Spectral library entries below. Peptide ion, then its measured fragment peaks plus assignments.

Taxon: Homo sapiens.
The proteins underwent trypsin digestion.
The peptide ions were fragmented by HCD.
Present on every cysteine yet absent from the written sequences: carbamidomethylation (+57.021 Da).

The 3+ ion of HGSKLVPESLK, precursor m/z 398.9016
110.065 3
110.072 65 immonium H
129.103 36 y1-H2O+
130.087 21 y1-NH3+
136.077 3
138.067 3
147.114 23 y1+
169.135 5
173.130 3
175.120 11
183.150 2
185.166 14
195.089 38 b2+
199.074 6
199.109 13 PE-CO internal
199.182 13
227.104 28 PE internal
227.177 3
234.101 6
237.992 7
246.101 7
248.157 7
253.149 14 b5-H2O++
260.199 7 y2+
264.112 3 b3-H2O+
277.986 3
281.138 3
281.982 3
282.122 8 b3+
287.168 7 y5++
295.014 8
296.127 16 PES-H2O internal
297.692 25
305.993 24
311.208 8
311.690 3 b6++
314.136 34 PES internal
327.205 3
347.231 35 y3+
358.247 3
368.232 20
381.217 8
386.243 6 GSKL internal
392.206 5 b4-H2O+
409.210 13
410.217 16 b4+
422.276 3
425.264 2
427.221 12 PESL internal
445.235 6
457.313 12
458.263 7 y4-H2O+
476.274 10 y4+
495.305 7 a5+
498.273 3
505.292 29 b5-H2O+
523.305 3 b5+
537.308 5
555.316 9 y5-H2O+
569.308 20
573.328 100 y5+
621.385 2
622.374 8 b6+
672.395 10 y6+
Estimated probability: 99%